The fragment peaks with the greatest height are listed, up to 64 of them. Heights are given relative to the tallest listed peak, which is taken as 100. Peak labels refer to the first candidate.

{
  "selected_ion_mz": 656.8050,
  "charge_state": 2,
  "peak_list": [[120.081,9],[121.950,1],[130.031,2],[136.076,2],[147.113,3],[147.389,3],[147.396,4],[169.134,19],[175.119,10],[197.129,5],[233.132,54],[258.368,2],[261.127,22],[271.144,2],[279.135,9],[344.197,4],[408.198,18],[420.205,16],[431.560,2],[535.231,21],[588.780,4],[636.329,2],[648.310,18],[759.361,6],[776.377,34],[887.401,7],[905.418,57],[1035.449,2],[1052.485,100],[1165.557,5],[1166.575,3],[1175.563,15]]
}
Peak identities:
- y1+ +R, 175.119
- y3+ +NM, 420.205
- y4+ +D, 535.231
- y5+ +I, 648.310
- y6+ +Q, 776.377
- y7+ +E, 905.418
- y8+ +F, 1052.485
- y9+ +L, 1165.557
- b2+ +M(ox)L, 261.127
- b3+ +F, 408.198
- y7-H2O+, 887.401
- y8-NH3+, 1035.449
- b2-CH4SO+, 197.129
- b3-CH4SO+, 344.197
- a2+, 233.132
- imm. F, 120.081
Best hit: M(ox)LFEQIDNMR
Match confidence: 99%
Mods: oxidation on M1; Chemical formula: C55H89N15O18S2; Theoretical neutral mass: 1311.5951 Da; Mass error: +0.2 ppm; Share of listed intensity explained: 83%; Cleavages seen: 8 of 9; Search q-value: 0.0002; Source protein: Nucleoprotein TPR (LOC113495827, A0A7E5VQQ7); Taxon: Trichoplusia ni; Precursor neutral mass: 1311.595 Da; Order taken from the database: N8-M9

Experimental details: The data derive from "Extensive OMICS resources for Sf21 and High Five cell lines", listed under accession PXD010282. Species in the dataset: Spodoptera frugiperda and Trichoplusia ni. Experimental condition: strain: High Five; material: cells; extract: tryptic peptides, high pH reversed-phase prefractionated; method: MaxQuant Andromeda peak list, HCD FTMS. The sample was digested using trypsin. Multiply charged fragments may be listed at their singly charged m/z, since the data were charge-deconvoluted.